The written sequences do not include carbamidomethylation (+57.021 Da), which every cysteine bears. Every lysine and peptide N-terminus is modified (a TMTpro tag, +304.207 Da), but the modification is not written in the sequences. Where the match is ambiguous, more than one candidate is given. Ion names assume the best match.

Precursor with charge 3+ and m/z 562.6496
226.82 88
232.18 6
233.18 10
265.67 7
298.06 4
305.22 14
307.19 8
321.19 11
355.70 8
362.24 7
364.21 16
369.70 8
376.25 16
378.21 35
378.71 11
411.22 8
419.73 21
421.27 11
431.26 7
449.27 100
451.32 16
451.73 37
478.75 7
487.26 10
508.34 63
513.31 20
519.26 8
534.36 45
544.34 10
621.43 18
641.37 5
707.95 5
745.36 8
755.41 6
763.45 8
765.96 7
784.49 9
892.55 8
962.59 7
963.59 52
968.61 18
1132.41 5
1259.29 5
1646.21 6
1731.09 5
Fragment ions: 451.32 [y(1)+ +K]; 508.34 [y(2)+ +G]; 621.43 [y(3)+ +I]; 784.49 [y(4)+ +Y]; 376.25 [b(1)+ +A]; 513.31 [b(2)+ +H]; 641.37 [b(3)+ +Q]; 321.19 [b(3)++]; 755.41 [b(4)+ +N]; 378.21 [b(4)++]; 451.73 [b(5)++ +M(+15.99)]; 369.70 [b(4)-NH3++]; 305.22 [whole tag]
Sequences that fit:
#1 AHQNM(+15.99)YIGK (high)
Calculated monoisotopic mass: 1684.9216 Da; Stretches of unproven order: none

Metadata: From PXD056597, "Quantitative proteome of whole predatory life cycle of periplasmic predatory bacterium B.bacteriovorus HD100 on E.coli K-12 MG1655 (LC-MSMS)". Sample: Bdellovibrio bacteriovorus HD100. Sample details: strain: HD100 and K-12 MG1655; material: cell pellet; genotype: wild type; medium: Ca/HEPES buffer. The proteins underwent trypsin digestion. The instrument used was Orbitrap Fusion Lumos.